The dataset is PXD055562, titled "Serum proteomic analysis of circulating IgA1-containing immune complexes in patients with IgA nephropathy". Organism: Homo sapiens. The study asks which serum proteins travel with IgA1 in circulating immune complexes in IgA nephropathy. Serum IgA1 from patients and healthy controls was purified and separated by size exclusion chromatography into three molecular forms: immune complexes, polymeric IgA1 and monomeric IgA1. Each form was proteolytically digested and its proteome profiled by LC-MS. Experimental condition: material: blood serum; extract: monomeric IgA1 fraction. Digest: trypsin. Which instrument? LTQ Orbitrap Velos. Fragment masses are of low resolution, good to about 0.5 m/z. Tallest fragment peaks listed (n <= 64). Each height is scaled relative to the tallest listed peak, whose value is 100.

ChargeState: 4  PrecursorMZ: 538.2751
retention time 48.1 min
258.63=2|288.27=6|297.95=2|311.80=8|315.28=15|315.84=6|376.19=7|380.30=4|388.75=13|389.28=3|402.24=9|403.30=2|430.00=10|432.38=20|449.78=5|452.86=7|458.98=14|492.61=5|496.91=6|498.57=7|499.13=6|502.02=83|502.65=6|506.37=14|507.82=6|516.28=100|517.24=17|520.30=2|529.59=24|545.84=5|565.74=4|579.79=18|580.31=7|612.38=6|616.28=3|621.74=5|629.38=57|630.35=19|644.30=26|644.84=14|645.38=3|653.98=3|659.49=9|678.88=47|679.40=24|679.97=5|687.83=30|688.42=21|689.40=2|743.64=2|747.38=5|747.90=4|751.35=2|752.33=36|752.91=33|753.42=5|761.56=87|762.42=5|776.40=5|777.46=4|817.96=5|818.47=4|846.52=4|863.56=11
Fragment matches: 516.28 (y(4)); 506.37 (y(8)++); 644.30 (y(10)++); 430.00 (y(10)+++); 863.56 (b(7)); 432.38 (b(7)++); 817.96 (b(13)++); 659.49 (b(16)+++); 517.24 (y(4) M+1)
Putative peptide: FQTIPLYYIEDHNGRQR
Posterior probability: 85%
Elemental formula: C97H144N28O28 | Explained intensity: 23% | Cleavages seen: 4 of 16 | Protein's organism: Homo sapiens | Observed mass: 2149.071 Da | Residues the ladder does not order: F1-Y7, Y8-I9, E10-N13, G14-Q16